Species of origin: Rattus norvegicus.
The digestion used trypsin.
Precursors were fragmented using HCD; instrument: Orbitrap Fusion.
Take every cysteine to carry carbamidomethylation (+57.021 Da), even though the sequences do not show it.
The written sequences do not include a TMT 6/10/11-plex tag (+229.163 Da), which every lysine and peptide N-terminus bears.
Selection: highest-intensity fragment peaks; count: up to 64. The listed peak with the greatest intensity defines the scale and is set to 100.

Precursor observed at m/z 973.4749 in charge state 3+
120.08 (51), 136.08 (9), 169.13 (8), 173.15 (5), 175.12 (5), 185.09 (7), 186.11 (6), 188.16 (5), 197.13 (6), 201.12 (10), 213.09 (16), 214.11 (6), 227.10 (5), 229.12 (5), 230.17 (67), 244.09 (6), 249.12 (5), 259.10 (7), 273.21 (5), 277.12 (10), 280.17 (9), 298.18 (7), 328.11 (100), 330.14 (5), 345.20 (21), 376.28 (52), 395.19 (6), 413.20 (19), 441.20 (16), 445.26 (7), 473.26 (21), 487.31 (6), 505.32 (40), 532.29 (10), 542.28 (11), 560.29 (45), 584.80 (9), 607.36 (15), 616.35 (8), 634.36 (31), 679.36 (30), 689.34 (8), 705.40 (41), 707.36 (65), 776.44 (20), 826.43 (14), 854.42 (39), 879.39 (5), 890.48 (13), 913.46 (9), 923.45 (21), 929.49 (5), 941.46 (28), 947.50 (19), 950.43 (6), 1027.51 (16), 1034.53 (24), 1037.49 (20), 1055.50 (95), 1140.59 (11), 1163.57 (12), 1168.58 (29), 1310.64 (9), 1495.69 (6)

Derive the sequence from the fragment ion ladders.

With a charge of 3+, the precursor at m/z 973.4749 amounts to 2917.403 Da as a neutral molecule.

y series, read from the C-terminus, starting from water plus a proton (19.018):
y1 376.28: +357.26 = K(+229.16)
y2 505.32: +129.04 = E
y3 634.36: +129.04 = E
y4 705.40: +71.04 = A
y5 776.44: +71.04 = A
y6 890.48: +114.04 = N
y7 947.50: +57.02 = G
y8 1034.53: +87.03 = S
y9 1163.57: +129.04 = E
y10 1310.64: +147.07 = F
What remains between the final y ion and the whole peptide (MH+)? 1607.77 = a gap that this step does not resolve

Reading the b ions from the N-terminus, with a proton (1.007) as the start:
b1 345.20: +344.19 = D with the terminal +229.16
b2 473.26: +128.06 = Q
b3 560.29: +87.03 = S
b4 707.36: +147.07 = F
b5 854.42: +147.06 = F
b6 941.46: +87.04 = S
b7 1055.50: +114.04 = N
b8 1168.58: +113.08 = L/I
b 1495.69: +327.11 = a gap that this step does not resolve

Given the precursor mass, the b ion at 1495.69 and the y ion at 1310.64 break bonds that are 113.09 apart: L/I

The steps fix DQSFFSNL[gap 327.11]LFESGNAAEEK, where a mass stands for residues that they leave open. Any L could be I.

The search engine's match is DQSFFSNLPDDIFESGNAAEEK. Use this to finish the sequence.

The gap of 327.11 is PDD, calculated 327.107.
Whole peptide: calculated 2917.402 Da, measured 2917.403.

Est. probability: 99%
Identified fragments: 376.28 (y1), 505.32 (y2), 634.36 (y3), 705.40 (y4), 776.44 (y5), 890.48 (y6), 947.50 (y7), 1034.53 (y8), 1163.57 (y9), 1310.64 (y10), 345.20 (b1), 473.26 (b2), 560.29 (b3), 707.36 (b4), 854.42 (b5), 941.46 (b6), 1055.50 (b7), 1168.58 (b8), 1495.69 (b11), 487.31 (y2-H2O), 616.35 (y3-H2O), 929.49 (y7-H2O), 542.28 (b3-H2O), 689.34 (b4-H2O), 923.45 (b6-H2O), 1037.49 (b7-H2O), 445.26 (a2), 532.29 (a3), 679.36 (a4), 826.43 (a5), 913.46 (a6), 1027.51 (a7), 1140.59 (a8), 185.09 (int PD-CO), 201.12 (int DI-CO), 213.09 (int PD), 229.12 (int DI), 249.12 (int FE-CO), 259.10 (int SGN), 277.12 (int FE), 328.11 (int PDD), 330.14 (int SGNA), 441.20 (int LPDD), 120.08 (immonium F), 230.17 (cleaved tag)